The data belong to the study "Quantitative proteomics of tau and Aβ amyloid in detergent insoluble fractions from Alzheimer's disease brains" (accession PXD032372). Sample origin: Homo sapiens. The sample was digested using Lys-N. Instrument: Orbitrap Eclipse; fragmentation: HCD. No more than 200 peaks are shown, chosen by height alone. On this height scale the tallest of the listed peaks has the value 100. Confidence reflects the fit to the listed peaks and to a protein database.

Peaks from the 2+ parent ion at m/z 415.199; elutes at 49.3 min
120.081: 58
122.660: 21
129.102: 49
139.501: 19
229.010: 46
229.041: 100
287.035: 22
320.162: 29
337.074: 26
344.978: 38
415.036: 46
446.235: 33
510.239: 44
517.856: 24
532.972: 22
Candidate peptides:
1. KFSM[Oxidation]PGF (prob. 0.60)
Identified fragments: 120.081 (Imm-F), 320.162 (y3), 510.239 (b4)